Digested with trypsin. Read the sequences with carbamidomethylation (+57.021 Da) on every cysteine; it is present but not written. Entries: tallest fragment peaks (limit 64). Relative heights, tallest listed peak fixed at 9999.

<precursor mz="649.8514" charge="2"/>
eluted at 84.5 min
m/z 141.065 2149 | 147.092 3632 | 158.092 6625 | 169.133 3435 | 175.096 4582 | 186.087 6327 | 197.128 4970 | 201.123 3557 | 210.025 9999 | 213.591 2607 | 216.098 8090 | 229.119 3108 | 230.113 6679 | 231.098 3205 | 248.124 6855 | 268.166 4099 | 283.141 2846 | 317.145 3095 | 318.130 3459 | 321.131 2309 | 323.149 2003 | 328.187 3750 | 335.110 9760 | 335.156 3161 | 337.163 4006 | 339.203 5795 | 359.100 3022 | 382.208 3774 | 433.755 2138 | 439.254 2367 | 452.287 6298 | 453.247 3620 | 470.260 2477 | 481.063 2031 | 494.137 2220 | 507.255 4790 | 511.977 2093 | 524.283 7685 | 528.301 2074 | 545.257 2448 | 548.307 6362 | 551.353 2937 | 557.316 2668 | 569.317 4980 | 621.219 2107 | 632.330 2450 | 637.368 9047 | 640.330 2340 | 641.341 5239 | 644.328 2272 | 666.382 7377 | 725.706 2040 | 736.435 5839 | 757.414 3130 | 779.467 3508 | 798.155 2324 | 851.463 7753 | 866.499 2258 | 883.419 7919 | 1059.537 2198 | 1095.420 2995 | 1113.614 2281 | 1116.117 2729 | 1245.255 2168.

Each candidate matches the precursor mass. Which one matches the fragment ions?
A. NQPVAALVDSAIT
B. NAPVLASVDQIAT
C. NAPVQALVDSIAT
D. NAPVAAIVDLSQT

Best fit: D

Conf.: 0.99
Assignments: a(2) 158.092, b(2) 186.087, y(2)-H2O 230.113, y(2)-NH3 231.098, y(2) 248.124, internal APV 268.166, b(3) 283.141, y(3)-H2O 317.145, y(3)-NH3 318.130, internal IVD 328.187, y(3) 335.156, internal APVA 339.203, b(4) 382.208, internal PVAAI 452.287, b(5) 453.247, b(6)-NH3 507.255, b(6) 524.283, y(5)-H2O 545.257, internal PVAAIV 551.353, b(7) 637.368, parent-NH3++ 641.341, y(6)-H2O 644.328, b(8) 736.435, y(7)-H2O 757.414, b(9) 851.463, y(11) 1113.614